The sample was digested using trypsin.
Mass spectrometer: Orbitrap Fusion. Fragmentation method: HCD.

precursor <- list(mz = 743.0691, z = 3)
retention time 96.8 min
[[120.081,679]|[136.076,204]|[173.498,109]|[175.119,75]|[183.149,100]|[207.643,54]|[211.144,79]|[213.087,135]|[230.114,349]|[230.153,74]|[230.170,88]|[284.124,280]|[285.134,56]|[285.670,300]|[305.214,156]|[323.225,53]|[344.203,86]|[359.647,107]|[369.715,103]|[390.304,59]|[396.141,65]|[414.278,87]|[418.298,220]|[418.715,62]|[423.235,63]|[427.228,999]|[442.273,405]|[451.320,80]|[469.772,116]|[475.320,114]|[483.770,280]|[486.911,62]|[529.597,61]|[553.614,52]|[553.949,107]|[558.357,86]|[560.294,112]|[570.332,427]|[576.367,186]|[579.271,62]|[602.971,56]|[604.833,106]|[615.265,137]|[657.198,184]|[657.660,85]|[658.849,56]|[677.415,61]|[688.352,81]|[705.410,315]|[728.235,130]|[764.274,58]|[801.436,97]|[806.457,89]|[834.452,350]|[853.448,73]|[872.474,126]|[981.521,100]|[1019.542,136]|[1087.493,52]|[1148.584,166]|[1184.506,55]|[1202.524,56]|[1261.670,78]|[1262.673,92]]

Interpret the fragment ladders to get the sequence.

The precursor m/z of 743.0691 at charge 3+ translates to a neutral mass of 2226.185 Da.

y series (read from the C-terminus; start 19.018, water plus a proton):
y1 175.119: +156.101 = R
y3 423.235: +248.116 = a gap that fits F + T (order open)
y4 560.294: +137.059 = H
y5 688.352: +128.058 = Q
y6 801.436: +113.084 = L/I
y7 872.474: +71.038 = A
y8 1019.542: +147.068 = F
y9 1148.584: +129.042 = E
y10 1261.670: +113.086 = L/I
Last y ion to MH+: 965.52 = an unresolved gap

Beginning at a proton (1.007), read the b ions from the N-terminus:
b1 442.273: +441.266 = H with the terminal +304.21
b2 570.332: +128.059 = Q
b 853.448: +283.116 = a gap that fits P + W (order open)

b 853.448 plus y 1261.670 differs from the neutral mass plus two protons by 113.08 = L/I

From these steps alone: [+304.2071]-HQ[283.116]LLEFALQH[248.116]R. Each L may be isoleucine.

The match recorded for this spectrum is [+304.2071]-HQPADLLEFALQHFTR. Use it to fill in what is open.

283.116 = PAD (calculated 283.117)
248.116 = FT (calculated 248.116)
The peptide's calculated mass is 2226.187 Da.

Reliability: 99%
Peak annotations: 120.081 (immonium F) | 175.119 (y1) | 284.124 (int(PAD)) | 285.134 (int(HF)) | 285.670 (b2^2) | 305.214 (cleaved tag) | 369.715 (b4^2) | 414.278 (a1) | 418.715 (b5-NH3^2) | 423.235 (y3) | 427.228 (b5^2) | 442.273 (b1) | 483.770 (b6^2) | 560.294 (y4) | 570.332 (b2) | 604.833 (b8^2) | 688.352 (y5) | 801.436 (y6) | 834.452 (b12^2) | 853.448 (b5) | 872.474 (y7) | 1019.542 (y8) | 1148.584 (y9) | 1261.670 (y10) | 1262.673 (y10 iso1)